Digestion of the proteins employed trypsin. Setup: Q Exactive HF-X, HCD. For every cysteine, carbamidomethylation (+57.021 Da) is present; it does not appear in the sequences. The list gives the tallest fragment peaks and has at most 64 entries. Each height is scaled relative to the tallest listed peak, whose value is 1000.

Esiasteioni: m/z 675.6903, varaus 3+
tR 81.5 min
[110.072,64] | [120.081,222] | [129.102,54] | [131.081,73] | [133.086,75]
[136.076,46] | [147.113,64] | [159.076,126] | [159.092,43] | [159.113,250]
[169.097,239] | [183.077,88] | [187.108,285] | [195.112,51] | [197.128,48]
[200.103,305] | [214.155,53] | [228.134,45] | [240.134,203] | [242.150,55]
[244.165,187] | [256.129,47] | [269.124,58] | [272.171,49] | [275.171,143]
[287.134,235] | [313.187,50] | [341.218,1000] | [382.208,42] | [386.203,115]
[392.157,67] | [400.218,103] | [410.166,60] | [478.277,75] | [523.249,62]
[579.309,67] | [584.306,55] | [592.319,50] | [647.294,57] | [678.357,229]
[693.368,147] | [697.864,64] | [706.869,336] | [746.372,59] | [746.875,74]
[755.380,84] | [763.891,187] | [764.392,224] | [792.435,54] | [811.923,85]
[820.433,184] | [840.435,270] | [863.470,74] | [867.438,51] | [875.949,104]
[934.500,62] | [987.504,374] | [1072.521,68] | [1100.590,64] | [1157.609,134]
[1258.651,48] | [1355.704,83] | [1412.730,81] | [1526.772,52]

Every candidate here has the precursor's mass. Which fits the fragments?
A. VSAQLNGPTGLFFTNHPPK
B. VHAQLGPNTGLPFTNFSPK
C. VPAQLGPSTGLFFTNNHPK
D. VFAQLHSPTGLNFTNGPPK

VSAQLNGPTGLFFTNHPPK, choice A.

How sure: 0.99
Ions assigned: 341.218 y3 | 987.504 y8 | 706.869 y13^2+ | 200.103 int AQ | 187.108 b2 | 840.435 y7 | 159.113 a2 | 169.097 b2-H2O | 287.134 int SAQ | 678.357 y12^2+ | 764.392 y14^2+ isotope | 120.081 immonium F | 240.134 b3-H2O | 244.165 y2 | 763.891 y14^2+ | 820.433 y15^2+ | 693.368 y6 | 1157.609 y10 | 159.076 int SA | 386.203 b4 | 875.949 y16-NH3^2+ | 400.218 int SAQL | 811.923 y15-NH3^2+ | 755.380 y14-NH3^2+ | 1355.704 y12 | 1412.730 y13 | 478.277 y4 | 131.081 int SA-CO | 579.309 y10^2+ | 1100.590 y9 | 110.072 immonium H | 697.864 y13-H2O^2+ | 147.113 y1 | 269.124 int NGP | 242.150 int QL | 129.102 y1-H2O | 214.155 int QL-CO | 1526.772 y14 | 195.112 int PP | 313.187 int AQL | 592.319 y5 | 1258.651 y11 | 256.129 int GPT | 228.134 int LN | 382.208 int LNGP